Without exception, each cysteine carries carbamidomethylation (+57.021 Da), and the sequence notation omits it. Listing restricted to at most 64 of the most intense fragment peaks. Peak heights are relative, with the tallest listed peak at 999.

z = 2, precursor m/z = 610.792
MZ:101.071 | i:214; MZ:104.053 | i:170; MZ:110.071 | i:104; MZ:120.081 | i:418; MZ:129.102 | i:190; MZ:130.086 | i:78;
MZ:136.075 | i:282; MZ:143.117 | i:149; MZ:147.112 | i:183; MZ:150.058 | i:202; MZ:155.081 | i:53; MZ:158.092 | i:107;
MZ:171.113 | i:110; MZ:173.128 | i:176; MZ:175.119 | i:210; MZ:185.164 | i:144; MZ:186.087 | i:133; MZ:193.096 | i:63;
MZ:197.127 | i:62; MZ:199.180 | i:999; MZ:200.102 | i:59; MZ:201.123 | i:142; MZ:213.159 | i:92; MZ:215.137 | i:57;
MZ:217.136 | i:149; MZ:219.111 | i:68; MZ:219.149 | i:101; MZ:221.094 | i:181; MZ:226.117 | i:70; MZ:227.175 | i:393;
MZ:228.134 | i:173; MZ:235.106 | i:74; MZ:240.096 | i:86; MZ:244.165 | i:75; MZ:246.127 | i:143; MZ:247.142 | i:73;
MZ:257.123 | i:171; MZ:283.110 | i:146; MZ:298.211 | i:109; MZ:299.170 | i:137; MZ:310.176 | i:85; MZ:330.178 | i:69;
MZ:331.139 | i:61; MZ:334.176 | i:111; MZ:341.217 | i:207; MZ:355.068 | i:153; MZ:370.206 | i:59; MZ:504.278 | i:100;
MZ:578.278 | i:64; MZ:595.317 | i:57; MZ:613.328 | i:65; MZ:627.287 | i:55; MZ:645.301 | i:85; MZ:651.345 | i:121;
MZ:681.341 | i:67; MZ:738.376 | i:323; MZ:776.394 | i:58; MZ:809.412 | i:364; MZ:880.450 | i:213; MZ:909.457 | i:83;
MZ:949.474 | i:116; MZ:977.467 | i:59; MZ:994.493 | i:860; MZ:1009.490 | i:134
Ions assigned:
150.058	y1
221.094	y2
200.102	b2
299.170	b3
645.301	b6
627.287	b6-H2O
101.071	a1
104.053	imm(M)
Ranked matches: {"QAVQSMVQQAM": "60%"}

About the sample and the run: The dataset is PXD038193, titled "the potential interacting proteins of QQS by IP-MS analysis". The specimen is from Arabidopsis thaliana. Sample conditions: material: anthers; time: flower stage 12-15; genotype: QQS overexpression (35S:QQS-Flag); extract: anti-FLAG immunoprecipitation. The sample was digested using trypsin. Note that the data were acquired on LTQ with HCD fragmentation.